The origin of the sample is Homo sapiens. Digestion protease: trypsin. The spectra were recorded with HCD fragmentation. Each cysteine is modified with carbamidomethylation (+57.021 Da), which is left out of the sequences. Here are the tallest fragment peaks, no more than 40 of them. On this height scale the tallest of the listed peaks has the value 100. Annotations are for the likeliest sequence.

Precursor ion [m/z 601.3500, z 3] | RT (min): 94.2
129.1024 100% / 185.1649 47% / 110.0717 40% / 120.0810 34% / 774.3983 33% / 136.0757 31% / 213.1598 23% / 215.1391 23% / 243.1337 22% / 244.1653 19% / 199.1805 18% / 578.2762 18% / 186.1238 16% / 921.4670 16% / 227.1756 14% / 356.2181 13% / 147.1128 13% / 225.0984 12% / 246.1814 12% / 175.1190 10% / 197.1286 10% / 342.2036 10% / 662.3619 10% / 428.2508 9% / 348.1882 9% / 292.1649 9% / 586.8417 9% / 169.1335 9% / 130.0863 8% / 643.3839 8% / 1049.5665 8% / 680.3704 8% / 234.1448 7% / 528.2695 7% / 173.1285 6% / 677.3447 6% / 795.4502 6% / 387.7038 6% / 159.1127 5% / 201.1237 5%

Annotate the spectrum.
y1 at 147.1128 | y2 at 234.1448 | y3 at 348.1882 | y5 at 578.2762 | y6 at 677.3447 | y7 at 774.3983 | y7^2 at 387.7038 | y8 at 921.4670 | y9 at 1049.5665 | y14^2 at 795.4502 | b2 at 213.1598 | b3 at 342.2036 | y1-18 at 129.1024 | y1-17 at 130.0863 | a2 at 185.1649 | internal LEI at 356.2181 | F immonium at 120.0810

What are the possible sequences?
VLEILGKKFPVTENSK
Reliability: 99%
Close rivals: none close